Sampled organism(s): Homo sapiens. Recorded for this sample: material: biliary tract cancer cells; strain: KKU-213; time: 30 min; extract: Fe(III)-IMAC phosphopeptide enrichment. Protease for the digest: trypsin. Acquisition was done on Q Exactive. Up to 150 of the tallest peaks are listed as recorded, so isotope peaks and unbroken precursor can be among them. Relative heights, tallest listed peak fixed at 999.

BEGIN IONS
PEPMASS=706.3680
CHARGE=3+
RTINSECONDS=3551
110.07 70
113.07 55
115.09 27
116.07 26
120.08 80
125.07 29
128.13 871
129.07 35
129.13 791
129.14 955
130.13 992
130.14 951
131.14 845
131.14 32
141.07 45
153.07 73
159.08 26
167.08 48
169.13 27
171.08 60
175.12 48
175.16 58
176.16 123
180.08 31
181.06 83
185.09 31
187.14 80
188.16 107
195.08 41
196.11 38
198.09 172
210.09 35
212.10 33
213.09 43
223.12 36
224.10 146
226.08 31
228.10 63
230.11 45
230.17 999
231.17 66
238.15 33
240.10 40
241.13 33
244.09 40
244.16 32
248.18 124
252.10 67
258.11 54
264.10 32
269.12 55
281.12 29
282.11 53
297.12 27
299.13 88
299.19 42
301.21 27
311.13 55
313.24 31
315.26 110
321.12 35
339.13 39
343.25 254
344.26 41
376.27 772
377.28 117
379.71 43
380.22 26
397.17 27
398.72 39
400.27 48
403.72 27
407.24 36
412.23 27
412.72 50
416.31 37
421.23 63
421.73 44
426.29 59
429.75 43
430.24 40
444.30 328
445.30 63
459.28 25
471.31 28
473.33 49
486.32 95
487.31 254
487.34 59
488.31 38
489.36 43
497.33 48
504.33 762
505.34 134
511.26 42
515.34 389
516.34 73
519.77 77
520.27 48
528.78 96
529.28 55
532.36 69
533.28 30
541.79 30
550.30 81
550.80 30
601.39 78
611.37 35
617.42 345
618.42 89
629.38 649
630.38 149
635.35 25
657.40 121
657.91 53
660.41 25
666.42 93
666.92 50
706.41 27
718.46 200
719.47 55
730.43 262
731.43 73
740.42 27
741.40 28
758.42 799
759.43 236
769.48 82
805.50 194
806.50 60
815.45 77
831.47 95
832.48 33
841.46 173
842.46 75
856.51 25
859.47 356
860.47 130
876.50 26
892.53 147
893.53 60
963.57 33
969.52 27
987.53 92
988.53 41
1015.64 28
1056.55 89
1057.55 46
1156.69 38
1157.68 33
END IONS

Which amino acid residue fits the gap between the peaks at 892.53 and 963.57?
The gap equals 71.04 and corresponds to alanine (A), which has a residue mass of 71.04.

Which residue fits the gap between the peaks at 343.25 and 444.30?
The separation is 101.05, consistent with threonine (T) at residue mass 101.05.

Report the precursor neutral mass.
2116.082 Da, found by subtracting 1.00728 from the m/z and multiplying the difference by 3.

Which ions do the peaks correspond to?
128.13  reporter
129.13  reporter
129.14  reporter
130.13  reporter
130.14  reporter
131.14  reporter
131.14  reporter
141.07  internal AS-H2O
159.08  internal AS
212.10  internal TQ-H2O
226.08  internal NE-H2O
230.11  internal TQ
230.17  cleaved tag
231.17  cleaved tag 13C
244.09  internal NE
244.16  y2-NH3 2+
315.26  a1
343.25  b1
344.26  b1 13C
376.27  y1
377.28  y1 13C
416.31  a2
426.29  b2-H2O
444.30  b2
445.30  b2 13C
486.32  y2-H2O
487.31  y2-NH3
487.34  a3
488.31  y2-NH3 13C
497.33  b3-H2O
504.33  y2
505.34  y2 13C
515.34  b3
516.34  b3 13C
601.39  a4
611.37  b4-H2O
617.42  y3
618.42  y3 13C
629.38  b4
630.38  b4 13C
718.46  y4
719.47  y4 13C
730.43  a5
731.43  a5 13C
740.42  b5-H2O
741.40  b5-NH3
758.42  b5
759.43  b5 13C
805.50  y5
806.50  y5 13C
831.47  a6
832.48  a6 13C
841.46  b6-H2O
842.46  b6-H2O 13C
859.47  b6
860.47  b6 13C
892.53  y6
893.53  y6 13C
963.57  y7
969.52  b7-H2O
987.53  b7
988.53  b7 13C
1056.55  b8-H3PO4
1057.55  b8-H3PO4 13C

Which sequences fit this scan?
- [TMT6plex]-LTANETQS[Phospho]ASSTLQK[TMT6plex] [very strong, 99%]

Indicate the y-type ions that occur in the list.
y1, y2, y3, y4, y5, y6 and y7.

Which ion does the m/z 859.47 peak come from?
You are looking at b6 at m/z 859.47, which corresponds to the first 6 residues (LTANET), charge 1+.

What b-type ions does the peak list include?
b1, b2, b3, b4, b5, b6 and b7.

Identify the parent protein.
Isoform 6 of Mitogen-activated protein kinase kinase kinase kinase 4 (MAP4K4, O95819-6), residues 869 to 883.